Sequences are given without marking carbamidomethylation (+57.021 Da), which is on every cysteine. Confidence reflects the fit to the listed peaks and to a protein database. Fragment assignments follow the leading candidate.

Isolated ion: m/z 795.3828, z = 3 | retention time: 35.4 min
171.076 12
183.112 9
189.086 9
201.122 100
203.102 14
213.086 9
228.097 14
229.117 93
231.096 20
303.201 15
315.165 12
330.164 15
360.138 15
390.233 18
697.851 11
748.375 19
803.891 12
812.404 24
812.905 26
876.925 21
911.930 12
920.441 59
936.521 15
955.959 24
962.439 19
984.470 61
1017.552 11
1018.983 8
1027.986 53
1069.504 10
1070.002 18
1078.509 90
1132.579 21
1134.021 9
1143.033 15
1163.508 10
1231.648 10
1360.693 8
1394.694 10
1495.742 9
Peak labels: 171.076 internal TS-H2O, 189.086 internal TS, 201.122 a2, 229.117 b2, 303.201 y3, 330.164 b3, 390.233 y4, 697.851 y12++, 748.375 y13++, 803.891 y14-NH3++, 812.404 y14++, 812.905 y14++ iso1, 876.925 y15++, 911.930 y16-NH3++, 920.441 y16++, 936.521 y8, 955.959 y17++, 984.470 y18++, 1018.983 y19-H2O++, 1027.986 y19++, 1069.504 y20-H2O++, 1070.002 y20-NH3++, 1078.509 y20++, 1134.021 y21-H2O++, 1143.033 y21++, 1394.694 y12, 1495.742 y13
Peptide matches:
  VETSGASEQTSQQDRLNYSGVK: 0.99
PTMs: none; Formula: C97H158N30O40; Precursor error: +0.6 ppm; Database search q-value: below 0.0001; From protein: Lysozyme g (LOC115585860, A0A671VMJ6); Taxon: Sparus aurata; Neutral mass: 2383.127 Da
Apparently also in the isolation window: TEEVDSEIIQGDKK, 2+, precursor 795.89. Ions: 231.096 b2, 360.138 b3, 1017.552 y9, 1132.579 y10, 1231.648 y11, 1360.693 y12

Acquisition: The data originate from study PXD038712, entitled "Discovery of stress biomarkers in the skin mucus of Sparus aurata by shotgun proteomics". Sample origin: Sparus aurata. The sample: material: skin mucus; treatment: hypoxia. Protein digestion was performed with trypsin. Instrument used: Q Exactive.